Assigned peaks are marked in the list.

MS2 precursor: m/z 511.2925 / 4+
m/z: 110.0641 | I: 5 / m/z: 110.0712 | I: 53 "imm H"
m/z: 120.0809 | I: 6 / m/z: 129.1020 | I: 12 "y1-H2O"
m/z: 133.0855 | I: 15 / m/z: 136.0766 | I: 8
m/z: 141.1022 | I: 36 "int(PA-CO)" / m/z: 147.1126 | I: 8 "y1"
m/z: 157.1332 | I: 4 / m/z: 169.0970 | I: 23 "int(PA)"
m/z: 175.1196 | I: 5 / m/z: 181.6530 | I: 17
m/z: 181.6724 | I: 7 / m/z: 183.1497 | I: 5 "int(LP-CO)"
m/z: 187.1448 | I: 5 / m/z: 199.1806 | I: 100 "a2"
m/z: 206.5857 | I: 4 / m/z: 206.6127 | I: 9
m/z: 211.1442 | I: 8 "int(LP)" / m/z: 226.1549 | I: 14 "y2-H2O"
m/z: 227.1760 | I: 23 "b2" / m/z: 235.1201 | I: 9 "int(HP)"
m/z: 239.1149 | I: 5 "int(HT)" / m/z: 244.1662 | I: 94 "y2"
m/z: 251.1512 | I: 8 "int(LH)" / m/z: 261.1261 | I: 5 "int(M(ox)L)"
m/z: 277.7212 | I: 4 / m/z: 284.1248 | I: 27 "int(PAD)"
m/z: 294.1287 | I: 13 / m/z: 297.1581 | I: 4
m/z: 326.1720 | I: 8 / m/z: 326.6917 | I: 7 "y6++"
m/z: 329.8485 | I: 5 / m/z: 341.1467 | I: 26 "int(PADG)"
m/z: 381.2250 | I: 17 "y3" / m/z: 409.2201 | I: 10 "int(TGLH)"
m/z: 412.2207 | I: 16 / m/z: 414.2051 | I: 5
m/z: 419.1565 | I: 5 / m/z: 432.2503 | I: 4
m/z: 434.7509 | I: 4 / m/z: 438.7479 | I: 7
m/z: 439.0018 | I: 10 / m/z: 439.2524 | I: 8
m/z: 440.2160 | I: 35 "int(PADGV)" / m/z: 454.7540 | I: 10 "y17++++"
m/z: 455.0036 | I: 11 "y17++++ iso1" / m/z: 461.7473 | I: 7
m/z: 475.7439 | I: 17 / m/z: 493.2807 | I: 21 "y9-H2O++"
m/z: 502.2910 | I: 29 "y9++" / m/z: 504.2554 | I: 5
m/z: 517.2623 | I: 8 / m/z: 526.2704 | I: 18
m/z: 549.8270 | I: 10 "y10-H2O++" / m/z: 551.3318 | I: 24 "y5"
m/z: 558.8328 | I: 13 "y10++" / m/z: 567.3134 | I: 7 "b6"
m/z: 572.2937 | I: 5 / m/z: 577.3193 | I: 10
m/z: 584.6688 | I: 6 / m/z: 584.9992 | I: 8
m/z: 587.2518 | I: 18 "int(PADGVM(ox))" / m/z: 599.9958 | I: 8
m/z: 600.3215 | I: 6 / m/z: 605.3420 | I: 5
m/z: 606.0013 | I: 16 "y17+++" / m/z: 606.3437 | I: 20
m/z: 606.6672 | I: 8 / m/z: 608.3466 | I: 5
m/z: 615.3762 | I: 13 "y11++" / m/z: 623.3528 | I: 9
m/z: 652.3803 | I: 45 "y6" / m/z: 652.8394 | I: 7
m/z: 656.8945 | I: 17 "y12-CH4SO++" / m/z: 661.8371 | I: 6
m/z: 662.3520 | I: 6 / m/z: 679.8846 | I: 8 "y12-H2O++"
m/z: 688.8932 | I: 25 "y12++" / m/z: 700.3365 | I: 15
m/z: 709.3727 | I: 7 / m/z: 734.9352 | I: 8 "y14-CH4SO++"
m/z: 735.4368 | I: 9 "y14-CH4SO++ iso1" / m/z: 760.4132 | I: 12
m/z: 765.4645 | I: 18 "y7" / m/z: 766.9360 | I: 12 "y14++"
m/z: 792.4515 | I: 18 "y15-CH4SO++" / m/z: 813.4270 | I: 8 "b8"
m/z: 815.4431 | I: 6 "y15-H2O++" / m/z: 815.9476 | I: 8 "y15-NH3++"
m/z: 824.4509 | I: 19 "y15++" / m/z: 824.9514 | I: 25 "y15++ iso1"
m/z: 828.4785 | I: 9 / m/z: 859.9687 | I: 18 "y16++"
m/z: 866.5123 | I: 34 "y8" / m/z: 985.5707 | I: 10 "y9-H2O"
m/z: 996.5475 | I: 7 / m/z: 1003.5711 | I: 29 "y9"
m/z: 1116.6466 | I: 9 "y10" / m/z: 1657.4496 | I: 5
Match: LLPADGVM(ox)LLHTITGLHPK
Match probability: 0.99
Chemical formula: C93H156N24O25S | Cleavages seen: 16 of 18 | From protein: Cyclopropane mycolic acid synthase 1 (cmaA1, P9WPB7) | Protein's organism: Mycobacterium tuberculosis | Measured neutral mass: 2041.141 Da | Residues the ladder does not order: G15-L16

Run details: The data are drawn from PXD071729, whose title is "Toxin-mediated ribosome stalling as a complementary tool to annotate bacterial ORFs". The material is from Mycobacterium tuberculosis H37Rv. The sample was digested using trypsin. Recorded on Orbitrap Eclipse.